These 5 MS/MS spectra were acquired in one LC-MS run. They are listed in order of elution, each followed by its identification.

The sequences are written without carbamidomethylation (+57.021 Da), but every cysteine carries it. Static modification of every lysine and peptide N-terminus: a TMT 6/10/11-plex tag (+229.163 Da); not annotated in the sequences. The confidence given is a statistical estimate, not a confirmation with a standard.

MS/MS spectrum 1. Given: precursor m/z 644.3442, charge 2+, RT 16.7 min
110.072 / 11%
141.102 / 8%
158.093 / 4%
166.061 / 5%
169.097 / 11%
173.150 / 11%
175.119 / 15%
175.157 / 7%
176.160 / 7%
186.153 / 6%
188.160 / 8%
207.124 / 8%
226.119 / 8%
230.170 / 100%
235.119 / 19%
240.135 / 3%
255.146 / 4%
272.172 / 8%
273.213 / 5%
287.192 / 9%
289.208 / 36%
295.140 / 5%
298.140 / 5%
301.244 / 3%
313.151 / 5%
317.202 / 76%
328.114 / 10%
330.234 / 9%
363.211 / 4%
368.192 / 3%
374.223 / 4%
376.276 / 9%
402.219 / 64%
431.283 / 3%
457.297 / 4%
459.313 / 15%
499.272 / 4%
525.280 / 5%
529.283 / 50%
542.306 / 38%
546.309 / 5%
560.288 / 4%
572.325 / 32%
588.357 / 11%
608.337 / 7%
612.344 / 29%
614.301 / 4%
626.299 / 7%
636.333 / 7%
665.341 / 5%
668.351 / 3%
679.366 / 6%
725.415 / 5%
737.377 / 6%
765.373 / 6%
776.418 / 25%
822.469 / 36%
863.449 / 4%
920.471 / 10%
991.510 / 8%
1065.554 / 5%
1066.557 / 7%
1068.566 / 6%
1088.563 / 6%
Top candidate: GDPHEM[Oxidation]K
Estimated confidence: 0.90
Cleavages seen: 6 of 6; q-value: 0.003
Peak assignments:
110.072 / 11% <immonium H>
141.102 / 8% <?>
158.093 / 4% <?>
166.061 / 5% <?>
169.097 / 11% <?>
173.150 / 11% <?>
175.119 / 15% <?>
175.157 / 7% <?>
176.160 / 7% <?>
186.153 / 6% <?>
188.160 / 8% <?>
207.124 / 8% <?>
226.119 / 8% <?>
230.170 / 100% <cleaved tag>
235.119 / 19% <?>
240.135 / 3% <?>
255.146 / 4% <?>
272.172 / 8% <?>
273.213 / 5% <?>
287.192 / 9% <b1+>
289.208 / 36% <?>
295.140 / 5% <?>
298.140 / 5% <?>
301.244 / 3% <?>
313.151 / 5% <?>
317.202 / 76% <?>
328.114 / 10% <?>
330.234 / 9% <?>
363.211 / 4% <?>
368.192 / 3% <?>
374.223 / 4% <a2+>
376.276 / 9% <y1+>
402.219 / 64% <b2+>
431.283 / 3% <?>
457.297 / 4% <?>
459.313 / 15% <y2-CH4SO+>
499.272 / 4% <b3+>
525.280 / 5% <?>
529.283 / 50% <?>
542.306 / 38% <?>
546.309 / 5% <?>
560.288 / 4% <?>
572.325 / 32% <?>
588.357 / 11% <y3-CH4SO+>
608.337 / 7% <a4+>
612.344 / 29% <parent-CH4SO++>
614.301 / 4% <?>
626.299 / 7% <?>
636.333 / 7% <b4+>
665.341 / 5% <?>
668.351 / 3% <?>
679.366 / 6% <?>
725.415 / 5% <y4-CH4SO+>
737.377 / 6% <a5+>
765.373 / 6% <b5+>
776.418 / 25% <?>
822.469 / 36% <y5-CH4SO+>
863.449 / 4% <?>
920.471 / 10% <?>
991.510 / 8% <?>
1065.554 / 5% <?>
1066.557 / 7% <?>
1068.566 / 6% <?>
1088.563 / 6% <?>

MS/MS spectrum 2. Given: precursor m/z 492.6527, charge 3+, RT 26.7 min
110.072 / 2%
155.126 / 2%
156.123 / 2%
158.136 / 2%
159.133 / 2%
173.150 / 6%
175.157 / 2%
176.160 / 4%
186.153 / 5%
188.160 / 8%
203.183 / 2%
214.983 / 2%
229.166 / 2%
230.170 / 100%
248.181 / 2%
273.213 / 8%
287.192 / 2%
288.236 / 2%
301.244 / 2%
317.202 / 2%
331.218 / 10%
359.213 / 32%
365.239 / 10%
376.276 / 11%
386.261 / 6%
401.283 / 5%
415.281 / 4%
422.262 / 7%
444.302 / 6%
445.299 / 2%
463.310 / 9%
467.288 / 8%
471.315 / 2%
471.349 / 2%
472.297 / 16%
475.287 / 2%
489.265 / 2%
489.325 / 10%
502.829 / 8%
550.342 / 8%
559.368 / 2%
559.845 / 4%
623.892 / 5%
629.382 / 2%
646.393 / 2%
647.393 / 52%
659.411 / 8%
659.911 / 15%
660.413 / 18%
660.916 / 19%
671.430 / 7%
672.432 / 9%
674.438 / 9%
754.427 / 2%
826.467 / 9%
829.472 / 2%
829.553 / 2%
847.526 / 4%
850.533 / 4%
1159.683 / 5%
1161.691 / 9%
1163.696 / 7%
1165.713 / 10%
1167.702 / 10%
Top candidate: EIKPSSK
Estimated confidence: 0.95
Cleavages seen: 6 of 6; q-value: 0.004
Peak assignments:
110.072 / 2% <?>
155.126 / 2% <?>
156.123 / 2% <?>
158.136 / 2% <?>
159.133 / 2% <?>
173.150 / 6% <?>
175.157 / 2% <?>
176.160 / 4% <?>
186.153 / 5% <?>
188.160 / 8% <?>
203.183 / 2% <?>
214.983 / 2% <?>
229.166 / 2% <?>
230.170 / 100% <cleaved tag>
248.181 / 2% <?>
273.213 / 8% <?>
287.192 / 2% <?>
288.236 / 2% <?>
301.244 / 2% <?>
317.202 / 2% <?>
331.218 / 10% <a1+>
359.213 / 32% <b1+>
365.239 / 10% <?>
376.276 / 11% <y1+>
386.261 / 6% <?>
401.283 / 5% <?>
415.281 / 4% <b3++>
422.262 / 7% <?>
444.302 / 6% <a2+>
445.299 / 2% <y2-H2O+>
463.310 / 9% <y2+>
467.288 / 8% <?>
471.315 / 2% <?>
471.349 / 2% <?>
472.297 / 16% <b2+>
475.287 / 2% <?>
489.265 / 2% <?>
489.325 / 10% <?>
502.829 / 8% <y5++>
550.342 / 8% <y3+>
559.368 / 2% <y6++>
559.845 / 4% <?>
623.892 / 5% <?>
629.382 / 2% <y4-H2O+>
646.393 / 2% <?>
647.393 / 52% <y4+>
659.411 / 8% <?>
659.911 / 15% <?>
660.413 / 18% <?>
660.916 / 19% <?>
671.430 / 7% <?>
672.432 / 9% <?>
674.438 / 9% <?>
754.427 / 2% <?>
826.467 / 9% <?>
829.472 / 2% <?>
829.553 / 2% <b3+>
847.526 / 4% <?>
850.533 / 4% <?>
1159.683 / 5% <?>
1161.691 / 9% <?>
1163.696 / 7% <?>
1165.713 / 10% <?>
1167.702 / 10% <?>

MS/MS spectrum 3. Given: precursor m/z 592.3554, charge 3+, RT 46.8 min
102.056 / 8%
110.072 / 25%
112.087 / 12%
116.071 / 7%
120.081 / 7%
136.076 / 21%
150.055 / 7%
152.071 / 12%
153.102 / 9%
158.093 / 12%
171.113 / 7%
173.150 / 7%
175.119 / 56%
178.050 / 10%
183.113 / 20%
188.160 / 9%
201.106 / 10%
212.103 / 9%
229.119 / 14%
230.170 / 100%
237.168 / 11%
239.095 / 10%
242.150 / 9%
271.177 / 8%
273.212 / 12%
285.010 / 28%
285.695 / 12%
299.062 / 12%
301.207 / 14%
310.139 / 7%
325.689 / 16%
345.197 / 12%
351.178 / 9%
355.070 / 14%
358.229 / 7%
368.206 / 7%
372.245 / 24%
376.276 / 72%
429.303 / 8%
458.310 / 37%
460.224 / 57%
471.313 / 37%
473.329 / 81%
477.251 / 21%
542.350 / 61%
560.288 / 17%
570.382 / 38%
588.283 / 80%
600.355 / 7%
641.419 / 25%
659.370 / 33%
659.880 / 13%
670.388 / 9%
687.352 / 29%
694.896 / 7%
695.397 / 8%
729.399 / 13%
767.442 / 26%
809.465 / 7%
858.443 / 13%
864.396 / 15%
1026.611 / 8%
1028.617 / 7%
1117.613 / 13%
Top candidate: AAVAVPNRPPDAVLR
Estimated confidence: 0.99
Cleavages seen: 10 of 14; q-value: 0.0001
Peak assignments:
102.056 / 8% <?>
110.072 / 25% <?>
112.087 / 12% <immonium R-NH3>
116.071 / 7% <?>
120.081 / 7% <?>
136.076 / 21% <?>
150.055 / 7% <?>
152.071 / 12% <?>
153.102 / 9% <?>
158.093 / 12% <y1-NH3+>
171.113 / 7% <?>
173.150 / 7% <?>
175.119 / 56% <y1+>
178.050 / 10% <?>
183.113 / 20% <?>
188.160 / 9% <?>
201.106 / 10% <?>
212.103 / 9% <?>
229.119 / 14% <?>
230.170 / 100% <cleaved tag>
237.168 / 11% <?>
239.095 / 10% <?>
242.150 / 9% <internal-AVA>
271.177 / 8% <y2-NH3+>
273.212 / 12% <a1+>
285.010 / 28% <?>
285.695 / 12% <?>
299.062 / 12% <?>
301.207 / 14% <b1+>
310.139 / 7% <internal-PPD>
325.689 / 16% <?>
345.197 / 12% <?>
351.178 / 9% <?>
355.070 / 14% <?>
358.229 / 7% <?>
368.206 / 7% <internal-PNR>
372.245 / 24% <b2+>
376.276 / 72% <?>
429.303 / 8% <?>
458.310 / 37% <y4+>
460.224 / 57% <?>
471.313 / 37% <b3+>
473.329 / 81% <?>
477.251 / 21% <?>
542.350 / 61% <b4+>
560.288 / 17% <?>
570.382 / 38% <?>
588.283 / 80% <?>
600.355 / 7% <?>
641.419 / 25% <b5+>
659.370 / 33% <?>
659.880 / 13% <?>
670.388 / 9% <y6+>
687.352 / 29% <?>
694.896 / 7% <b12++>
695.397 / 8% <b12++ iso1>
729.399 / 13% <?>
767.442 / 26% <y7+>
809.465 / 7% <?>
858.443 / 13% <?>
864.396 / 15% <?>
1026.611 / 8% <?>
1028.617 / 7% <?>
1117.613 / 13% <y10-NH3+>

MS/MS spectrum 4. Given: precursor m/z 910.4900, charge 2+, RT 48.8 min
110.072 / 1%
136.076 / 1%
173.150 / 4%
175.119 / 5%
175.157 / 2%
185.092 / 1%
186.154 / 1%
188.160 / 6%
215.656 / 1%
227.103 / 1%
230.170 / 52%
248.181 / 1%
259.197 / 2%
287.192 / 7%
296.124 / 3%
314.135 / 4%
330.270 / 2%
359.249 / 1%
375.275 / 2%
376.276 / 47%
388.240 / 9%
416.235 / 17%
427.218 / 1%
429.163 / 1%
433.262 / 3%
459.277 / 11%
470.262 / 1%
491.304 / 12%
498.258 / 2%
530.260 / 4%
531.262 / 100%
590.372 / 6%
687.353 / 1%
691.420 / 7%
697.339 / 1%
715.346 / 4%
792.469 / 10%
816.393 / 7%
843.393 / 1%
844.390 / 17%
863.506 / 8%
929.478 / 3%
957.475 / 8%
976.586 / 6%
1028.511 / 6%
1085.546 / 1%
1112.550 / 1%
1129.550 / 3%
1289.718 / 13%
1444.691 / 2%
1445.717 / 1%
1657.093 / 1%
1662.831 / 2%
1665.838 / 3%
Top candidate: GEDPSELATTVDK
Estimated confidence: 0.99
Cleavages seen: 11 of 12; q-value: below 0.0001
Peak assignments:
110.072 / 1% <?>
136.076 / 1% <?>
173.150 / 4% <?>
175.119 / 5% <?>
175.157 / 2% <?>
185.092 / 1% <internal-PS>
186.154 / 1% <?>
188.160 / 6% <?>
215.656 / 1% <?>
227.103 / 1% <?>
230.170 / 52% <cleaved tag>
248.181 / 1% <?>
259.197 / 2% <a1+>
287.192 / 7% <b1+>
296.124 / 3% <internal-PSE-H2O>
314.135 / 4% <internal-PSE>
330.270 / 2% <?>
359.249 / 1% <y1-NH3+>
375.275 / 2% <?>
376.276 / 47% <y1+>
388.240 / 9% <a2+>
416.235 / 17% <b2+>
427.218 / 1% <internal-PSEL>
429.163 / 1% <internal-EDPS>
433.262 / 3% <?>
459.277 / 11% <?>
470.262 / 1% <?>
491.304 / 12% <y2+>
498.258 / 2% <internal-PSELA>
530.260 / 4% <?>
531.262 / 100% <b3+>
590.372 / 6% <y3+>
687.353 / 1% <a5+>
691.420 / 7% <y4+>
697.339 / 1% <b5-H2O+>
715.346 / 4% <b5+>
792.469 / 10% <y5+>
816.393 / 7% <a6+>
843.393 / 1% <?>
844.390 / 17% <b6+>
863.506 / 8% <y6+>
929.478 / 3% <a7+>
957.475 / 8% <b7+>
976.586 / 6% <y7+>
1028.511 / 6% <b8+>
1085.546 / 1% <?>
1112.550 / 1% <?>
1129.550 / 3% <b9+>
1289.718 / 13% <y10+>
1444.691 / 2% <b12+>
1445.717 / 1% <?>
1657.093 / 1% <?>
1662.831 / 2% <?>
1665.838 / 3% <?>

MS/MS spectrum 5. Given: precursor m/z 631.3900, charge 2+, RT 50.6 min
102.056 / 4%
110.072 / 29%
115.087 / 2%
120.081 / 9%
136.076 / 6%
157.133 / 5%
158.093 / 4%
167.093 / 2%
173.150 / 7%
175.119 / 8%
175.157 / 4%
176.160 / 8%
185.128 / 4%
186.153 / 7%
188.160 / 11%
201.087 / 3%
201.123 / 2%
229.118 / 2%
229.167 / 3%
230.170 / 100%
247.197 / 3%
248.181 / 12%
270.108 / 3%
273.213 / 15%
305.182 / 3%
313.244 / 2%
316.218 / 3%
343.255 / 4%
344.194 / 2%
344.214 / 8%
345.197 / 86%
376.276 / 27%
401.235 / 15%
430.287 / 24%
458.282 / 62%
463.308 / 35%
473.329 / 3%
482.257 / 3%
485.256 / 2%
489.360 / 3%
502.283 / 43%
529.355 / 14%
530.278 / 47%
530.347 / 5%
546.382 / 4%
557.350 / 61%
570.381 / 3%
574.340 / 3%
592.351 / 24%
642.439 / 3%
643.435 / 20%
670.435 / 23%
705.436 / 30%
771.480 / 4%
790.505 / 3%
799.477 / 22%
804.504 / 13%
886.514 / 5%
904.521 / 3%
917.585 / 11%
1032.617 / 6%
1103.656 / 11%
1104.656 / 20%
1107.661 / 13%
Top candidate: DLVLESK
Estimated confidence: 0.90
Cleavages seen: 6 of 6; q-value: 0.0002
Peak assignments:
102.056 / 4% <immonium E>
110.072 / 29% <?>
115.087 / 2% <?>
120.081 / 9% <?>
136.076 / 6% <?>
157.133 / 5% <?>
158.093 / 4% <?>
167.093 / 2% <?>
173.150 / 7% <?>
175.119 / 8% <?>
175.157 / 4% <?>
176.160 / 8% <?>
185.128 / 4% <?>
186.153 / 7% <?>
188.160 / 11% <?>
201.087 / 3% <?>
201.123 / 2% <?>
229.118 / 2% <?>
229.167 / 3% <?>
230.170 / 100% <cleaved tag>
247.197 / 3% <?>
248.181 / 12% <?>
270.108 / 3% <?>
273.213 / 15% <?>
305.182 / 3% <?>
313.244 / 2% <?>
316.218 / 3% <?>
343.255 / 4% <?>
344.194 / 2% <?>
344.214 / 8% <y4-H2O++>
345.197 / 86% <b1+>
376.276 / 27% <y1+>
401.235 / 15% <?>
430.287 / 24% <a2+>
458.282 / 62% <b2+>
463.308 / 35% <y2+>
473.329 / 3% <?>
482.257 / 3% <?>
485.256 / 2% <?>
489.360 / 3% <?>
502.283 / 43% <?>
529.355 / 14% <a3+>
530.278 / 47% <?>
530.347 / 5% <?>
546.382 / 4% <?>
557.350 / 61% <b3+>
570.381 / 3% <?>
574.340 / 3% <y3-H2O+>
592.351 / 24% <y3+>
642.439 / 3% <a4+>
643.435 / 20% <?>
670.435 / 23% <b4+>
705.436 / 30% <y4+>
771.480 / 4% <a5+>
790.505 / 3% <?>
799.477 / 22% <b5+>
804.504 / 13% <y5+>
886.514 / 5% <b6+>
904.521 / 3% <?>
917.585 / 11% <y6+>
1032.617 / 6% <?>
1103.656 / 11% <?>
1104.656 / 20% <?>
1107.661 / 13% <?>

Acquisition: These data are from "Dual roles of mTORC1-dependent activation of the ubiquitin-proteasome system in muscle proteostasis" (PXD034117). Sample from Mus musculus. Sample details: material: skeletal muscle. Enzyme: trypsin. The instrument in this experiment was Q Exactive HF.